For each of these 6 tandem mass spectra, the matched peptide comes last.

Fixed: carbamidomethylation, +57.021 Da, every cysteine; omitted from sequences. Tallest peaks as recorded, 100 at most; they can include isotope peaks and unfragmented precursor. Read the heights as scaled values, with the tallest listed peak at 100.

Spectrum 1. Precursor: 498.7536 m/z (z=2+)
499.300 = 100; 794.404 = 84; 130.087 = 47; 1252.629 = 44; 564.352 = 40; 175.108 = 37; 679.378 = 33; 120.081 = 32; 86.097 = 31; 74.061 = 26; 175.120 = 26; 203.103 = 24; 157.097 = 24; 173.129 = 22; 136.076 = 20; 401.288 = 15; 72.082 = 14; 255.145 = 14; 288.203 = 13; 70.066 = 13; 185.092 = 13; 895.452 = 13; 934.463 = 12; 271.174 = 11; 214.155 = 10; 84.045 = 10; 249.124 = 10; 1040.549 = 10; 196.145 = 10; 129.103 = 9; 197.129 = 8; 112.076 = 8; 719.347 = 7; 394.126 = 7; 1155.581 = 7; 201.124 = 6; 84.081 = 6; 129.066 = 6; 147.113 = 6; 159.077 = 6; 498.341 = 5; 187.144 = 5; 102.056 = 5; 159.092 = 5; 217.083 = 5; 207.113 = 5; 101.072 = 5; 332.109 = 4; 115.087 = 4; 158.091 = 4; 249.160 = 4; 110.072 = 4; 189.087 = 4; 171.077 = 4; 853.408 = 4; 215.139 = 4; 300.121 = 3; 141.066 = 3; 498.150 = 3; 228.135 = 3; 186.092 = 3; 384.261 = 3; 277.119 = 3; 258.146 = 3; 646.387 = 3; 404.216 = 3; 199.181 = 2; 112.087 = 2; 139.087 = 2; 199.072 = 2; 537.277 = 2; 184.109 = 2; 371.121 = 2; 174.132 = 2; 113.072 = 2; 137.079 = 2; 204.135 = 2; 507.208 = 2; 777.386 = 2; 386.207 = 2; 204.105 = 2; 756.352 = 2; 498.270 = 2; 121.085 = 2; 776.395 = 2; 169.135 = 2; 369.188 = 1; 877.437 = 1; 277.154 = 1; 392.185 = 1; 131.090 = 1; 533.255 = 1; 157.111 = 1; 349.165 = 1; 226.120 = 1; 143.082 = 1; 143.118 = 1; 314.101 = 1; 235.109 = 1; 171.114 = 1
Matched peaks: 74.06 (a1) | 86.10 (immonium L/I) | 112.09 (immonium R-NH3) | 136.08 (immonium Y) | 137.08 (immonium Y isotope) | 158.09 (y1-NH3) | 175.11 (a2) | 175.12 (y1) | 185.09 (b2-H2O) | 189.09 (TD-CO internal) | 199.07 (TD-H2O internal) | 203.10 (b2) | 204.11 (b2 isotope) | 217.08 (TD internal) | 249.16 (YL-CO internal) | 271.17 (y2-NH3) | 277.15 (YL internal) | 288.20 (y2) | 300.12 (b3-H2O) | 314.10 (TDD-H2O internal) | 332.11 (TDD internal) | 384.26 (y3-NH3) | 392.19 (DYL internal) | 394.13 (DDY internal) | 401.29 (y3) | 507.21 (DDYL internal) | 564.35 (y4) | 679.38 (y5) | 776.40 (y6-H2O) | 777.39 (y6-NH3) | 794.40 (y6) | 877.44 (y7-H2O) | 895.45 (y7)
Proposed sequence: TTDDYLLR [firm]
Calculated mass: 995.4924 Da

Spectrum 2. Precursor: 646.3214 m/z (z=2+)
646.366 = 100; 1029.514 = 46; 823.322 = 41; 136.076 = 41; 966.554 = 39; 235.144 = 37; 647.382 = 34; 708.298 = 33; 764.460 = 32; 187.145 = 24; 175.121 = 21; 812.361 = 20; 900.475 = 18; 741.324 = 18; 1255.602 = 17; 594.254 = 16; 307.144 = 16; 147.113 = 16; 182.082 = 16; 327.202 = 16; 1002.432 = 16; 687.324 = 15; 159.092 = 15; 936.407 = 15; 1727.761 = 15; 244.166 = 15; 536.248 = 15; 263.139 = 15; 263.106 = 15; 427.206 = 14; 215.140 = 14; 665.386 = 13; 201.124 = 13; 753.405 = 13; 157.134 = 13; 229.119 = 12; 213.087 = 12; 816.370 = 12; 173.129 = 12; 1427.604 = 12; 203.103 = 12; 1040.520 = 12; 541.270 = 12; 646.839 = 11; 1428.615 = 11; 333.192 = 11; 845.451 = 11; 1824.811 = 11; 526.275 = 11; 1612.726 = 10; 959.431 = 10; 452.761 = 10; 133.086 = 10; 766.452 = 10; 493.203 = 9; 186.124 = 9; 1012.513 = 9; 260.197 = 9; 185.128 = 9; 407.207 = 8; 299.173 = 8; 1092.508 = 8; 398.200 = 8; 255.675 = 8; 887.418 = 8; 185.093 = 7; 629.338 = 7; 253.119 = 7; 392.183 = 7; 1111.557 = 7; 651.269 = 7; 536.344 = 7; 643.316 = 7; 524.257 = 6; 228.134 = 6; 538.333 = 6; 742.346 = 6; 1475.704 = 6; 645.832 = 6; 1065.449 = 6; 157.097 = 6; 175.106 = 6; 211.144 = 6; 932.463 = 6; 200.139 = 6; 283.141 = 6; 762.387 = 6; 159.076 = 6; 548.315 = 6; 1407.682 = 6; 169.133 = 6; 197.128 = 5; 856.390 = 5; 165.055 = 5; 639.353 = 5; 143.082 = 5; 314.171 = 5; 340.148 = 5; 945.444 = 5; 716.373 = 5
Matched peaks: 136.08 (immonium Y) | 175.12 (y1) | 235.14 (a2) | 263.14 (b2) | 392.18 (b3) | 427.21 (y3) | 526.28 (y4) | 639.35 (y5) | 753.41 (y6) | 900.48 (y7) | 1029.51 (y8) | 1111.56 (y9-NH3)
Proposed sequence: YVEFNLVHDR [firm]
Calculated mass: 1290.6357 Da

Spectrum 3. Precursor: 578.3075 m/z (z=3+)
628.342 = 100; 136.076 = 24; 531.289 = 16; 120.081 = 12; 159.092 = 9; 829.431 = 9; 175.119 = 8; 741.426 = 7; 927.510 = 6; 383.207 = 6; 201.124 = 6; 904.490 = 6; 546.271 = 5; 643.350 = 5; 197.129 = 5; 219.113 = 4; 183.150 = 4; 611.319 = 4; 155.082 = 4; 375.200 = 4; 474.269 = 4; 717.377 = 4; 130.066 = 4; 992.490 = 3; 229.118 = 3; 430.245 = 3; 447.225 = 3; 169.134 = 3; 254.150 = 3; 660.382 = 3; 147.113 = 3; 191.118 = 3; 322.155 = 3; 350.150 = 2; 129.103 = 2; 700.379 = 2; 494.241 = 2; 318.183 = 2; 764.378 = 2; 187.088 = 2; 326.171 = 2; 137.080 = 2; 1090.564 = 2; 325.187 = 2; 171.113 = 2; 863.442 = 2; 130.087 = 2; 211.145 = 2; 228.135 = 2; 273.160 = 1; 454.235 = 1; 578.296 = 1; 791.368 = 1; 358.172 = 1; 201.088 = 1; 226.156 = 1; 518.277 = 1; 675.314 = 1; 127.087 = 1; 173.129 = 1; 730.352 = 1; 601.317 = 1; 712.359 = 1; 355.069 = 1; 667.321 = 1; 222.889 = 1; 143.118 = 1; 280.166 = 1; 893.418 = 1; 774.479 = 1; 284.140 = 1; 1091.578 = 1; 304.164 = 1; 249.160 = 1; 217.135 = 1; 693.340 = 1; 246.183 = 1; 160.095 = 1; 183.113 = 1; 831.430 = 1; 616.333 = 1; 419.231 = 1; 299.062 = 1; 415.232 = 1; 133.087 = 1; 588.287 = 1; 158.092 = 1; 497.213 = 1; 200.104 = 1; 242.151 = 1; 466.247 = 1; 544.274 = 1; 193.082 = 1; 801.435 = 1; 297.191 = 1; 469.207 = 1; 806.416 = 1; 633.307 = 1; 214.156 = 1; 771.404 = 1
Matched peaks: 120.08 (immonium F) | 127.09 (PG-CO internal) | 136.08 (immonium Y) | 137.08 (immonium Y isotope) | 143.12 (AV-CO internal) | 155.08 (PG internal) | 158.09 (y1-NH3) | 159.09 (immonium W) | 160.10 (immonium W isotope) | 169.13 (PV-CO internal) | 171.11 (AV internal) | 175.12 (y1) | 183.15 (LP-CO internal) | 191.12 (a2) | 197.13 (PV internal) | 201.09 (AE internal) | 201.12 (VE-CO internal) | 211.15 (LP internal) | 219.11 (b2) | 228.14 (GVA internal) | 229.12 (VE internal) | 254.15 (PGV internal) | 304.16 (y2) | 318.18 (b3) | 322.16 (WY-CO internal) | 325.19 (PGVA internal) | 326.17 (VEP internal) | 350.15 (WY internal) | 358.17 (y3-NH3) | 375.20 (y3) | 383.21 (PVW internal) | 419.23 (a4) | 447.23 (b4) | 474.27 (y4) | 531.29 (y5) | 544.27 (b5) | 546.27 (PVWY internal) | 611.32 (y6-NH3) | 628.34 (y6) | 643.35 (b6) | 741.43 (y7) | 801.44 (a7) | 829.43 (b7) | 904.49 (y8) | 992.49 (b8) | 1090.56 (y9)
Proposed sequence: FAVEPVWYLPGVAER [firm]
Calculated mass: 1731.8984 Da

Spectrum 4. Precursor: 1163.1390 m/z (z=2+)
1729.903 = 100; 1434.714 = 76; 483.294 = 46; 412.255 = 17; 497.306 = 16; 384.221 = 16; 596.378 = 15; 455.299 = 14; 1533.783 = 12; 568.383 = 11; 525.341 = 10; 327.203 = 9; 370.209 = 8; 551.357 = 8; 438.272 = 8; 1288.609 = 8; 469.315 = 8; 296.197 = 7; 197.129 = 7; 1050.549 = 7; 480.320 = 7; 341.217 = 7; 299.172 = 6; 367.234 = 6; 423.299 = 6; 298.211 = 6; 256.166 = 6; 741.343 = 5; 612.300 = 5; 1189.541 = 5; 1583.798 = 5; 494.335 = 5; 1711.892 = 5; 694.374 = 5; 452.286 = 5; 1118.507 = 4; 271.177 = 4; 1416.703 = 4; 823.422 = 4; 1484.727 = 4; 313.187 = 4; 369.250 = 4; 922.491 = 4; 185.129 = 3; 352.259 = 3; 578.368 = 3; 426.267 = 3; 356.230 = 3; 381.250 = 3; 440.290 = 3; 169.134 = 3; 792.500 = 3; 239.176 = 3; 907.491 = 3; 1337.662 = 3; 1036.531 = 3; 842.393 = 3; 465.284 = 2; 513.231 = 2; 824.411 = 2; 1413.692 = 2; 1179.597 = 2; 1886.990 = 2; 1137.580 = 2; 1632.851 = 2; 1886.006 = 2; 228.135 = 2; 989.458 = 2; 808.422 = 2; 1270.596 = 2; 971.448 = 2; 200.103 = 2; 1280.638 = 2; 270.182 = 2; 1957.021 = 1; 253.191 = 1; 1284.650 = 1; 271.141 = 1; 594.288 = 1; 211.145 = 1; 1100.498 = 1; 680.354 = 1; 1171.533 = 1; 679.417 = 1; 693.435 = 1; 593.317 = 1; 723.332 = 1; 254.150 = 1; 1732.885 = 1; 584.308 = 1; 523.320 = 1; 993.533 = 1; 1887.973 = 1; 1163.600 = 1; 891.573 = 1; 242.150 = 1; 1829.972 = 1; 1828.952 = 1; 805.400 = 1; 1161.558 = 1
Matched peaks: 169.13 (VP-CO internal) | 185.13 (b2) | 197.13 (VP internal) | 200.10 (AAG internal) | 228.14 (AGV internal) | 254.15 (GVP internal) | 256.17 (AIA internal) | 296.20 (VPV internal) | 298.21 (b3) | 299.17 (AAGV internal) | 313.19 (IAAG internal) | 327.20 (AIAA internal) | 369.25 (b4) | 440.29 (b5) | 469.32 (a6) | 497.31 (b6) | 513.23 (PGTEGA internal) | 568.38 (a7) | 578.37 (b7-H2O) | 596.38 (b7) | 693.44 (b8) | 694.37 (y6) | 792.50 (b9) | 808.42 (y16-NH3++) | 823.42 (y7) | 891.57 (b10) | 922.49 (y8) | 993.53 (y9) | 1050.55 (y10) | 1179.60 (y11) | 1280.64 (y12) | 1337.66 (y13) | 1416.70 (y14-H2O) | 1434.71 (y14) | 1533.78 (y15) | 1632.85 (y16) | 1711.89 (y17-H2O) | 1729.90 (y17) | 1886.01 (y19) | 1957.02 (y20)
Proposed sequence: LAIAAGVPVVPGTEGAVETFEAVK [firm]
Calculated mass: 2324.2628 Da

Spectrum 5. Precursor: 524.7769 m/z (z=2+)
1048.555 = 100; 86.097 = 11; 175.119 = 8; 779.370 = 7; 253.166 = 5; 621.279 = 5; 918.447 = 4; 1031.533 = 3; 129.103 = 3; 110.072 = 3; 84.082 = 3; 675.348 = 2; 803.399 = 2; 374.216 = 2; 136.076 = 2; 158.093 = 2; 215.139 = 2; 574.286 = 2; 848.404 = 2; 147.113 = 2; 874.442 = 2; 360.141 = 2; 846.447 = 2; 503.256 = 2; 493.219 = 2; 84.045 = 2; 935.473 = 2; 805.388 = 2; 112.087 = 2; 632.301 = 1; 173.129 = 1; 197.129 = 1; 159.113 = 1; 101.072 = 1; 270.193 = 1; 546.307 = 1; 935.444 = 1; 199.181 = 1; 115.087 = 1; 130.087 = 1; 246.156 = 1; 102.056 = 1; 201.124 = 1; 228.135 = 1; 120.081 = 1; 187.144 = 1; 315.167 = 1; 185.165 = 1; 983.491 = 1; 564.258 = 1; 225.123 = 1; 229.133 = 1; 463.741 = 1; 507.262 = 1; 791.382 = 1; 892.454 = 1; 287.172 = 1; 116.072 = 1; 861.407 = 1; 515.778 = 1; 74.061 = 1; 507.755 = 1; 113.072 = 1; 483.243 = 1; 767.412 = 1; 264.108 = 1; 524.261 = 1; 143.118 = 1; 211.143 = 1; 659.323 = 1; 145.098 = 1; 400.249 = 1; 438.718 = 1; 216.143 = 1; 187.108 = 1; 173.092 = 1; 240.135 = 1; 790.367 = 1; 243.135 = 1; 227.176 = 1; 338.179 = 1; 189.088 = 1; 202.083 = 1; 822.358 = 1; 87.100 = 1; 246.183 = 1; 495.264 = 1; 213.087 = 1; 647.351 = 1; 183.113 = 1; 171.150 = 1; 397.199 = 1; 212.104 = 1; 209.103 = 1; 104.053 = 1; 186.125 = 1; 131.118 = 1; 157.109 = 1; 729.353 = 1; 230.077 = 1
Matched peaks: 84.05 (immonium E-H2O) | 86.10 (immonium L/I) | 87.10 (immonium L/I isotope) | 101.07 (immonium Q) | 102.06 (immonium E) | 112.09 (immonium R-NH3) | 120.08 (immonium F) | 157.11 (y1-H2O) | 158.09 (y1-NH3) | 175.12 (y1) | 229.13 (y2-NH3) | 246.16 (y2) | 253.17 (b2-NH3) | 270.19 (b2) | 338.18 (b5++) | 374.22 (y3) | 503.26 (y4) | 515.78 (precursor-H2O++) | 546.31 (b4) | 632.30 (y5) | 647.35 (a5) | 675.35 (b5) | 779.37 (y6) | 803.40 (b6) | 846.45 (a7) | 874.44 (b7) | 918.45 (y7-NH3) | 935.47 (y7) | 1048.56 (precursor)
Proposed sequence: LRFEEQAR [good]
Calculated mass: 1047.5461 Da

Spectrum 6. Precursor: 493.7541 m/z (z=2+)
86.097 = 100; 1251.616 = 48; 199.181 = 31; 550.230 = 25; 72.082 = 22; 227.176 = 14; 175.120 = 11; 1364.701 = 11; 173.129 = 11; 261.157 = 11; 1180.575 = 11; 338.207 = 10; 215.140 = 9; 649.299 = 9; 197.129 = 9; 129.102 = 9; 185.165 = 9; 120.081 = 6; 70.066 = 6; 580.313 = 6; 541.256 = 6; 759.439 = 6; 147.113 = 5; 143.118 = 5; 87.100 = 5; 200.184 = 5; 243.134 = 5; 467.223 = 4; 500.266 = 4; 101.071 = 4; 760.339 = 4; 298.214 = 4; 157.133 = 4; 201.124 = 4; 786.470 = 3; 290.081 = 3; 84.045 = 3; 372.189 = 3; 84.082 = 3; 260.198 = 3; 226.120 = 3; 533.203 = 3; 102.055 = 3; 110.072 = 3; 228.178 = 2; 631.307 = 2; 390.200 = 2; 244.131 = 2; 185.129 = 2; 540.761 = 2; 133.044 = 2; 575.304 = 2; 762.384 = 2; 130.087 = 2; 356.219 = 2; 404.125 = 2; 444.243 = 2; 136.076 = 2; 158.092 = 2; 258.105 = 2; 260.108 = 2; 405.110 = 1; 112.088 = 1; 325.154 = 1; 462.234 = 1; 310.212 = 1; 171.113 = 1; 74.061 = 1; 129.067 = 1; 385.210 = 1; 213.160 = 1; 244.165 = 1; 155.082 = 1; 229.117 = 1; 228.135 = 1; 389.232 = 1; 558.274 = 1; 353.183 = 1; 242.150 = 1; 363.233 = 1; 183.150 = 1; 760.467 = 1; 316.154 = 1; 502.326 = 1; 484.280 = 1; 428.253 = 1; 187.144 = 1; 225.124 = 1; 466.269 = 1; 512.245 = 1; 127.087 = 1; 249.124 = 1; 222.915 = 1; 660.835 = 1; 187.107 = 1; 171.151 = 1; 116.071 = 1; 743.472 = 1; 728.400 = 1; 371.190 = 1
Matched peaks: 72.08 (immonium V) | 84.05 (a1) | 84.08 (immonium K-NH3) | 86.10 (immonium L/I) | 87.10 (immonium L/I isotope) | 101.07 (immonium Q) | 102.06 (immonium E) | 129.10 (y1-H2O) | 130.09 (y1-NH3) | 133.04 (immonium C(cam)) | 147.11 (y1) | 185.17 (LV-CO internal) | 197.13 (a2) | 199.18 (IL-CO internal) | 200.18 (IL-CO internal isotope) | 213.16 (LV internal) | 225.12 (b2) | 227.18 (IL internal) | 228.18 (IL internal isotope) | 244.13 (y2-NH3) | 260.11 (VC internal) | 261.16 (y2) | 290.08 (CE internal) | 310.21 (a3) | 325.15 (y5++) | 338.21 (b3) | 372.19 (y3-H2O) | 390.20 (y3) | 404.13 (CEN internal) | 533.20 (y4-NH3) | 550.23 (y4) | 649.30 (y5) | 762.38 (y6)
Proposed sequence: [Gln->pyro-Glu]-QILVCENK [firm]
Calculated mass: 985.4903 Da

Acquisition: The origin of the sample is Sordaria macrospora. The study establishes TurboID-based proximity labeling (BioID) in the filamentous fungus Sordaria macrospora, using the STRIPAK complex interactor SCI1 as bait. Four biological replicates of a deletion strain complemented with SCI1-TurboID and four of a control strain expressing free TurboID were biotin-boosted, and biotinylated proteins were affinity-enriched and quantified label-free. The digest was prepared with trypsin. Instrument of acquisition: Q Exactive HF. These are deconvoluted peaks, so an ion of higher charge, the precursor included, can appear at its 1+ m/z.